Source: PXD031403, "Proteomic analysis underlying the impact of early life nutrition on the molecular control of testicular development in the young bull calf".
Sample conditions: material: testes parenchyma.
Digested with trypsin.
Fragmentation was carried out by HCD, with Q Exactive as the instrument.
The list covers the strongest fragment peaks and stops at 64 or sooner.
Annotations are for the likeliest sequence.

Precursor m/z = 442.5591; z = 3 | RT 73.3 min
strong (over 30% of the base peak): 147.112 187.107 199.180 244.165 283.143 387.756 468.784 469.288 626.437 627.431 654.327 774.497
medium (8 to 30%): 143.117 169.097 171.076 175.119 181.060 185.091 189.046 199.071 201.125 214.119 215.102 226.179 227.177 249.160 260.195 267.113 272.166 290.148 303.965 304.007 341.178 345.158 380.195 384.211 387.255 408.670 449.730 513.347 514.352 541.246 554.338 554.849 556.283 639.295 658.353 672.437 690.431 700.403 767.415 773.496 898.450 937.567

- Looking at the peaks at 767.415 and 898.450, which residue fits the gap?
  Here the gap is 131.035, a match for methionine (M) with its residue mass of 131.040.

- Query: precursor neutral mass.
  Taking the proton mass 1.00728 off the m/z and then multiplying by 3 gives 1324.655 Da.

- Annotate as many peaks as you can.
  175.12 [y1 +R], 290.15 [y2 +D], 541.25 [y4 +NH], 654.33 [y5 +L], 767.42 [y6 +L], 384.21 [y6^2], 898.45 [y7 +M], 449.73 [y7^2], 556.28 [y9^2 +VN], 215.10 [b2 +DV], 187.11 [a2], 345.16 [int VNM]

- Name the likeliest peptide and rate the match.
  1. DVVNMLLNHDR [near certain, 99%]

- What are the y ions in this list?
  y1, y2, y4, y5, y6, y7 and y9.

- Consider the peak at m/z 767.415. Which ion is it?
  Ion: y6. m/z: 767.415. Corresponds to the last 6 residues (LLNHDR), charge 1+.